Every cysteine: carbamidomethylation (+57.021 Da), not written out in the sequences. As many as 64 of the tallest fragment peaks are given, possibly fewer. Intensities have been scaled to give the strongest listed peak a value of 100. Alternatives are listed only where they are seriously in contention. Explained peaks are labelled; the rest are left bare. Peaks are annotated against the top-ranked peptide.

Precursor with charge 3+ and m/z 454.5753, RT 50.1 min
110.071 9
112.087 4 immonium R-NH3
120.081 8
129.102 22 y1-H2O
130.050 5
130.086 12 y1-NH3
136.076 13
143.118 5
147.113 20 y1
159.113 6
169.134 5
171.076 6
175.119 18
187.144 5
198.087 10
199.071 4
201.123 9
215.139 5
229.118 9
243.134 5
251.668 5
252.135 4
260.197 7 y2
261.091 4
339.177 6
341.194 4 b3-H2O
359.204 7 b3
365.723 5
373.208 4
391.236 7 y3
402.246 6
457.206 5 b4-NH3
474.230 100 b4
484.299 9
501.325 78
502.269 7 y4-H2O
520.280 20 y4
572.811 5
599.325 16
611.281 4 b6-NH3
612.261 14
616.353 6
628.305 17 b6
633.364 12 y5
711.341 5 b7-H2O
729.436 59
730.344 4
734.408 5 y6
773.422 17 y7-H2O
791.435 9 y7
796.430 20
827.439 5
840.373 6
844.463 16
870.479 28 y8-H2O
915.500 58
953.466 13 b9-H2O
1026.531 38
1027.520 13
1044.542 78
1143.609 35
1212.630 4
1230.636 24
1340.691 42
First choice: RTTDPGTIEMLK
P(correct): 99%
Could also be: none close
Elemental formula: C57H100N16O20S
Precursor error: +1.5 ppm
Share of listed intensity explained: 32%
Bonds covered: 9 of 11
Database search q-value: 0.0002
Observed mass: 1360.704 Da

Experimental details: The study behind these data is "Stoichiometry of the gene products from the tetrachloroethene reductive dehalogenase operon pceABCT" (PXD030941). The digestion used trypsin. Analysis was carried out on Orbitrap Exploris 480.